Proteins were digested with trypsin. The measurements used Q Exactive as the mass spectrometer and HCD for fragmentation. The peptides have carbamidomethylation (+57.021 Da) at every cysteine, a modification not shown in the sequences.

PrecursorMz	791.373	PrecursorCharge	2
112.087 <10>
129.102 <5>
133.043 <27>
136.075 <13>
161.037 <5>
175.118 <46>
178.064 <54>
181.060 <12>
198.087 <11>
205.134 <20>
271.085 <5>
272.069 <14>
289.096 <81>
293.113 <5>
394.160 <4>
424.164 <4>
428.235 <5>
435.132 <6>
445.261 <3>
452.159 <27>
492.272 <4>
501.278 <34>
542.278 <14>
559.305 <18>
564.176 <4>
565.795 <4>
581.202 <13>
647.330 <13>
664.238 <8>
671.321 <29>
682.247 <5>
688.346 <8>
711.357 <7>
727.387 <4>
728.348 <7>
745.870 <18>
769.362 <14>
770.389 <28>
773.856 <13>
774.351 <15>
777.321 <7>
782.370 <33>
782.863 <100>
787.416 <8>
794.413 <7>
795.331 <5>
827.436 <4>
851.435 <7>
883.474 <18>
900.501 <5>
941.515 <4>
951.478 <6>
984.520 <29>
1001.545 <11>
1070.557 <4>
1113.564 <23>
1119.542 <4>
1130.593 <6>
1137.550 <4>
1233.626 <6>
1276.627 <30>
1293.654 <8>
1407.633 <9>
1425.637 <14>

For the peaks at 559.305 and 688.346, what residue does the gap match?
That is a gap of 129.041, so it matches glutamate (E) (residue mass 129.043).

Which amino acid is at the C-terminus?
Arginine (R)

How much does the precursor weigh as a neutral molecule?
The expression (m/z − 1.00728) × 2 evaluates to 1580.731 Da.

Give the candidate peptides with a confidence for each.
CQYETLVENNRR
Certainty: almost certain, 99%

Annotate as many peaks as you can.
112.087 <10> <immonium R-17>
129.102 <5> <?>
133.043 <27> <a1>
136.075 <13> <immonium Y>
161.037 <5> <?>
175.118 <46> <y1>
178.064 <54> <?>
181.060 <12> <?>
198.087 <11> <?>
205.134 <20> <?>
271.085 <5> <b2-18>
272.069 <14> <b2-17>
289.096 <81> <b2>
293.113 <5> <internal YE>
394.160 <4> <internal YET>
424.164 <4> <a3>
428.235 <5> <y3-17>
435.132 <6> <b3-17>
445.261 <3> <y3>
452.159 <27> <b3>
492.272 <4> <y8-18^2>
501.278 <34> <y8^2>
542.278 <14> <y4-17>
559.305 <18> <y4>
564.176 <4> <b4-17>
565.795 <4> <y9^2>
581.202 <13> <b4>
647.330 <13> <y10^2>
664.238 <8> <b5-18>
671.321 <29> <y5-17>
682.247 <5> <b5>
688.346 <8> <y5>
711.357 <7> <y11^2>
727.387 <4> <?>
728.348 <7> <?>
745.870 <18> <?>
769.362 <14> <?>
770.389 <28> <y6-17>
773.856 <13> <?>
774.351 <15> <?>
777.321 <7> <b6-18>
782.370 <33> <precursor-18^2>
782.863 <100> <precursor-17^2>
787.416 <8> <y6>
794.413 <7> <?>
795.331 <5> <b6>
827.436 <4> <?>
851.435 <7> <?>
883.474 <18> <y7-17>
900.501 <5> <y7>
941.515 <4> <?>
951.478 <6> <?>
984.520 <29> <y8-17>
1001.545 <11> <y8>
1070.557 <4> <?>
1113.564 <23> <y9-17>
1119.542 <4> <?>
1130.593 <6> <y9>
1137.550 <4> <?>
1233.626 <6> <?>
1276.627 <30> <y10-17>
1293.654 <8> <y10>
1407.633 <9> <b11>
1425.637 <14> <?>

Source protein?
Keratin, type I cuticular Ha5 (Krt35, Q497I4), residues 271 to 282 (not unique: other genes encoding it, 1).

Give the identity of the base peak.
That's precursor-17^2 at m/z 782.863, in other words the whole peptide after loss of ammonia.

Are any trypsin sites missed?
Cleavage was missed after R11, for a total of 1.

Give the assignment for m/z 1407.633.
The ion at m/z 1407.633 is b11, corresponding to the first 11 residues (CQYETLVENNR), charge 1+.